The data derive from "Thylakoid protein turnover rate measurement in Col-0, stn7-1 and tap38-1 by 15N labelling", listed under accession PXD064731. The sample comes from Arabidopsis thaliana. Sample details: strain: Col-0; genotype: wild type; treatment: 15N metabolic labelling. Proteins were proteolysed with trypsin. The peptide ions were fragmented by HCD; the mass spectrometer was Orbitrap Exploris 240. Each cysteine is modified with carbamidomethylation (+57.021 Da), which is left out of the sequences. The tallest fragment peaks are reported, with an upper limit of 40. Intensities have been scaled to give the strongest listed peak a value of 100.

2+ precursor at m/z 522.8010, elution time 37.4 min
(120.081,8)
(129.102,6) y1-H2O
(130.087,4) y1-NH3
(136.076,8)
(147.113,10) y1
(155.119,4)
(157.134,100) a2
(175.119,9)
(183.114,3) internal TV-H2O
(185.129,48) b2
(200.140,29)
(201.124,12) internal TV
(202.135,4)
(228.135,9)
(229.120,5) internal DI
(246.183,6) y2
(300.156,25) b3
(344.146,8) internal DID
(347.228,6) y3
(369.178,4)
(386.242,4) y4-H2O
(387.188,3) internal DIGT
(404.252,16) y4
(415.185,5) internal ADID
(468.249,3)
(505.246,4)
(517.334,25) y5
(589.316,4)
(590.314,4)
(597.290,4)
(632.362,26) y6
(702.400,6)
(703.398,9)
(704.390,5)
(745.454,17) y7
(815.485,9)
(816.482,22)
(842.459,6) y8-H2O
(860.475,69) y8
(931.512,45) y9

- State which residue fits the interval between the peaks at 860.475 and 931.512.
  The separation is 71.037, consistent with alanine (A) at residue mass 71.037.

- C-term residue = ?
  K (lysine).

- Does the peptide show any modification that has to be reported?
  The answer is no.

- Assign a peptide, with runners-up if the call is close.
  1. LADIDIGTVK (confidence 0.99)

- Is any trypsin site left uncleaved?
  Zero missed sites.